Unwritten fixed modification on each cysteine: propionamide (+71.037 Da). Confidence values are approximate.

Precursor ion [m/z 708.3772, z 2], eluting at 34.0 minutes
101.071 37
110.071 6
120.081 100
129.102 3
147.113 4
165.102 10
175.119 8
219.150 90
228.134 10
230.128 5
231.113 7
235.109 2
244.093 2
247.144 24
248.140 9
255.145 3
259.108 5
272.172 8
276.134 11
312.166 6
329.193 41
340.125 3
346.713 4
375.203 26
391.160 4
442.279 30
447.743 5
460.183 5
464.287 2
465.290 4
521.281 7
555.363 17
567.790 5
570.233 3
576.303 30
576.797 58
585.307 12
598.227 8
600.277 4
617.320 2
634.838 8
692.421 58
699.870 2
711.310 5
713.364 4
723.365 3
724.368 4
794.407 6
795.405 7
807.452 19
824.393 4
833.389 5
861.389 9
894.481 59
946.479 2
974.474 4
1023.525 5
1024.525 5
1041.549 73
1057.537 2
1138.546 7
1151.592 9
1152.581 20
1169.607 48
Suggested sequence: FVQFSDHIIGPR, probability 0.99
Elemental formula: C66H98N18O17; Theoretical neutral mass: 1414.7357 Da; Mass error: +2.9 ppm; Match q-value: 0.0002
Assignments: 101.071 immonium Q | 110.071 immonium H | 120.081 immonium F | 175.119 y1 | 219.150 a2 | 228.134 internal VQ | 235.109 internal FS | 247.144 b2 | 248.140 internal QF-CO | 255.145 y2-NH3 | 272.172 y2 | 276.134 internal QF | 312.166 y3-NH3 | 329.193 y3 | 340.125 internal SDH | 346.713 y6 2+ | 375.203 b3 | 442.279 y4 | 447.743 y8 2+ | 521.281 y9 2+ | 555.363 y5 | 576.303 y10-H2O 2+ | 576.797 y10-NH3 2+ | 585.307 y10 2+ | 634.838 y11 2+ | 692.421 y6 | 807.452 y7 | 833.389 a7 | 861.389 b7 | 894.481 y8 | 946.479 a8 | 974.474 b8 | 1024.525 y9-NH3 | 1041.549 y9 | 1151.592 y10-H2O | 1152.581 y10-NH3 | 1169.607 y10

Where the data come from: enzyme=trypsin. MS/MS acquired on Q Exactive.